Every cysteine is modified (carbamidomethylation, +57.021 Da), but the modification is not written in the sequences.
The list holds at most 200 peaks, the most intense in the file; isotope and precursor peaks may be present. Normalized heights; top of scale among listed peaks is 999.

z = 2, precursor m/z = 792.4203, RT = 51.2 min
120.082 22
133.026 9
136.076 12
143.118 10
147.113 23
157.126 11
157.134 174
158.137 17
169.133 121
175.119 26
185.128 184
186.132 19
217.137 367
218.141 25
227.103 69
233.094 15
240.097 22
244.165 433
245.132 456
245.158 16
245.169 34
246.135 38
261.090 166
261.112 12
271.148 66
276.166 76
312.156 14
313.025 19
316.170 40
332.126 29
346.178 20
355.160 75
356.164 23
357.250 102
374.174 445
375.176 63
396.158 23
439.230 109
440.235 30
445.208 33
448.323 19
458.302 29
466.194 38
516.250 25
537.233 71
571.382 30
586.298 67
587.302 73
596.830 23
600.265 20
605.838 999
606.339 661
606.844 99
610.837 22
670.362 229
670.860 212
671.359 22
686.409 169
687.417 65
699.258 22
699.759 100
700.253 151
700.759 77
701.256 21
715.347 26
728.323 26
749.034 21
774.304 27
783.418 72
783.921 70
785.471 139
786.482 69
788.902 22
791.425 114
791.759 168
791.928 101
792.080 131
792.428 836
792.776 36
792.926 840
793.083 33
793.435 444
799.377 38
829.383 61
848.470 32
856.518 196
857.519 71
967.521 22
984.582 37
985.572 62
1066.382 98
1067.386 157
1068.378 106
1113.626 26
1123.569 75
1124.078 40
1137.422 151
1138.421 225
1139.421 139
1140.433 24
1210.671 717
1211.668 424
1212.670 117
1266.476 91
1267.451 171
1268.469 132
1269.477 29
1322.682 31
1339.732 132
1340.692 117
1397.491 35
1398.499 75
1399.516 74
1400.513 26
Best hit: LMEPEQAVDLTLPK (firm)
Monoisotopic mass: 1582.8276 Da | Share of listed intensity explained: 52% | From protein: X-ray repair cross-complementing protein 6 (XRCC6, P12956) | Protein positions: 497-510 | Precursor neutral mass: 1582.826 Da | Residues whose order the peaks leave open: L1-M2
Interpreted peaks: 147.113 [y1 +K]; 244.165 [y2 +P]; 357.250 [y3 +L]; 458.302 [y4 +T]; 571.382 [y5 +L]; 686.409 [y6 +D]; 785.471 [y7 +V]; 856.518 [y8 +A]; 984.582 [y9 +Q]; 1113.626 [y10 +E]; 1210.671 [y11 +P]; 605.838 [y11 2+]; 1339.732 [y12 +E]; 670.362 [y12 2+]; 245.132 [b2 +LM]; 374.174 [b3 +E]; 600.265 [b5 +PE]; 728.323 [b6 +Q]; 799.377 [b7 +A]; 1340.692 [b12]; 596.830 [y11-H2O 2+]; 1322.682 [b12-H2O]; 217.137 [a2]; 346.178 [a3]; 783.418 [parent-H2O 2+]; 227.103 [int(EP)]; 233.094 [int(ME-CO)]; 261.090 [int(ME)]; 355.160 [int(PEQ)]; 218.141 [a2 isotope]; 245.169 [y2 isotope]; 246.135 [b2 isotope]; 356.164 [int(PEQ) isotope]; 375.176 [b3 isotope]; 606.339 [y11 2+ isotope]; 606.844 [y11 2+ 2nd isotope]; 670.860 [y12 2+ isotope]; 671.359 [y12 2+ 2nd isotope]; 687.417 [y6 isotope]; 783.921 [parent-H2O 2+ isotope]; 857.519 [y8 isotope]; 1211.668 [y11 isotope]; 1212.670 [y11 2nd isotope]

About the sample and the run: Derived from Homo sapiens. The spectra were recorded with HCD fragmentation.